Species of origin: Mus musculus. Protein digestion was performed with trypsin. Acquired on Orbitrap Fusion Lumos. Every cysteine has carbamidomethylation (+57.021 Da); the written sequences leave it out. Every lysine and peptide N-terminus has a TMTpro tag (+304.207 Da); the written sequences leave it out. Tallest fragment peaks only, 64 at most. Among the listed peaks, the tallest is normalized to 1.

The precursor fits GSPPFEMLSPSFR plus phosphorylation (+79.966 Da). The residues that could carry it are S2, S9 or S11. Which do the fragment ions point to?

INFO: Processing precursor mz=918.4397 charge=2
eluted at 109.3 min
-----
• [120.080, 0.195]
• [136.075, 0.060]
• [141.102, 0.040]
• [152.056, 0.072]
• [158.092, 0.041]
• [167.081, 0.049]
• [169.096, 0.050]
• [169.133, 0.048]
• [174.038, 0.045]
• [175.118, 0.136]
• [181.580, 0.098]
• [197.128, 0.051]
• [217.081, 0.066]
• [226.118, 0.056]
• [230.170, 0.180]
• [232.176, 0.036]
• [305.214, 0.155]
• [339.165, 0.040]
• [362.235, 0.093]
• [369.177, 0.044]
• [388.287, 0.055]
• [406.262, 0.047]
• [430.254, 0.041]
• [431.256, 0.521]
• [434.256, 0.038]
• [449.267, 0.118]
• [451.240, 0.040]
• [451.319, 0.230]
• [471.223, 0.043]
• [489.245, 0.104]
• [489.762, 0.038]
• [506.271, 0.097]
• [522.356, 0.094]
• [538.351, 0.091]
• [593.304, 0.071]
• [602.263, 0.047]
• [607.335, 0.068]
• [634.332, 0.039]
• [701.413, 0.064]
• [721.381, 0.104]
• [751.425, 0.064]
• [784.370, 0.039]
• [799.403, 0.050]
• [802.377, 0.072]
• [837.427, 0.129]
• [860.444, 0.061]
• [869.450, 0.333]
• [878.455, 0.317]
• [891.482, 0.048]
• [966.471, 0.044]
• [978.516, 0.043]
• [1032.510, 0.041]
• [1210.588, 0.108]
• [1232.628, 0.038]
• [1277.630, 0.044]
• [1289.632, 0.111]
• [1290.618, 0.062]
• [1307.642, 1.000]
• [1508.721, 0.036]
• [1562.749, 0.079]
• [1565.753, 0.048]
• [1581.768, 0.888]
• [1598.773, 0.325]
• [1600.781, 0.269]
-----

S2, not S9, is consistent with y7 at 837.427, y10 at 1210.588 and y11 at 1307.642. The ion evidence from y7 at 837.427, y10 at 1210.588 and y11 at 1307.642 matches a modified S2 and not a modification on S11. The modification lies on S2, hence GS(ph)PPFEMLSPSFR.

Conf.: 99%
Fragment matches: y1 175.118, y4 506.271, y5 593.304, y7 837.427, y8 966.471, y10 1210.588, y11 1307.642, b1 362.235, y1-NH3 158.092, y4-NH3 489.245, y11-H2O 1289.632, y11-NH3 1290.618, b2-H3PO4 431.256, b7-H3PO4 1032.510, b9-H3PO4 1232.628, prec-H3PO4²⁺ 869.450, PPFE internal 471.223, PPFEM internal 602.263, imm F 120.080, tag ion 305.214